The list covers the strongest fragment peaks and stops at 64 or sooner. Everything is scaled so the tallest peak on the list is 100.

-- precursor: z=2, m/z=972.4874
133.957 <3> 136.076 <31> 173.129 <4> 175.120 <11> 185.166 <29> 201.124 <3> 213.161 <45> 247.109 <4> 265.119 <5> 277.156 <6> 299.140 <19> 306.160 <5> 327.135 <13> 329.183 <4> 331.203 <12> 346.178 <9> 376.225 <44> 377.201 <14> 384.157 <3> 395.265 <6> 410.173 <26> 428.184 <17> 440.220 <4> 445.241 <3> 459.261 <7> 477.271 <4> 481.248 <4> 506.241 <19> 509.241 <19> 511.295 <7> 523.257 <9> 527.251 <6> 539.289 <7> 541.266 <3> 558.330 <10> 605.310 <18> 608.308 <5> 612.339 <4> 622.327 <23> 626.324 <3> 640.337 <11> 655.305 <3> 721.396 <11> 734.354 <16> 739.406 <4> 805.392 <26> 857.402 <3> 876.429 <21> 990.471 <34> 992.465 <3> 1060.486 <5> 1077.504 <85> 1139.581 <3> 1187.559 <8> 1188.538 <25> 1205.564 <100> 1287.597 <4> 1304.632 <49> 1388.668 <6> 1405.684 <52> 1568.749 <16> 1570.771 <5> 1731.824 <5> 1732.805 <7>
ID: VIYYTVQSNAAEVEAMR (prob. 99%)
PTMs: none
Chemical formula: C85H134N22O28S
Theoretical neutral mass: 1942.9459 Da
Precursor mass error: +7.4 ppm
Explained intensity: 87%
From protein: Phosphonate ABC transporter, periplasmic phosphonate-binding protein, putative (DVU_1937, Q72AQ5)
Precursor neutral mass: 1942.960 Da
Peak labels: 136.076 = Imm-Y, 173.129 = internal TV-CO, 175.120 = y1, 185.166 = a2, 201.124 = internal TV, 213.161 = b2, 247.109 = internal YT-H2O, 265.119 = internal YT, 277.156 = internal IY, 299.140 = internal YY-CO, 306.160 = y2, 327.135 = internal YY, 329.183 = internal TVQ, 376.225 = b3, 377.201 = y3, 410.173 = internal YYT-H2O, 428.184 = internal YYT, 440.220 = internal IYY, 506.241 = y4, 511.295 = a4, 527.251 = internal YYTV, 539.289 = b4, 541.266 = internal IYYT, 605.310 = y5, 612.339 = a5, 622.327 = b5-H2O, 640.337 = b5, 721.396 = b6-H2O, 734.354 = y6, 739.406 = b6, 805.392 = y7, 857.402 = y15-H2O^2, 876.429 = y8, 990.471 = y9, 1060.486 = y10-NH3, 1077.504 = y10, 1139.581 = b10, 1187.559 = y11-H2O, 1188.538 = y11-NH3, 1205.564 = y11, 1287.597 = y12-NH3, 1304.632 = y12, 1405.684 = y13, 1568.749 = y14

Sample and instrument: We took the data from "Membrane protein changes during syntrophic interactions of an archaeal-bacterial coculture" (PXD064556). Species in the dataset: Nitratidesulfovibrio vulgaris str. Hildenborough and Methanococcus maripaludis S2. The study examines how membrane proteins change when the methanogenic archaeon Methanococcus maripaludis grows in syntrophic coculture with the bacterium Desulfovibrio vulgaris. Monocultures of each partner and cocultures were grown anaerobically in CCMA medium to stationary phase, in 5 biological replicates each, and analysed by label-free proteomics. Sample conditions: material: whole cells; medium: CCMA medium, anaerobic, 37 °C; time: stationary phase. Proteins were digested with trypsin. Instrument used: Orbitrap Exploris 480. Fragmentation used: HCD.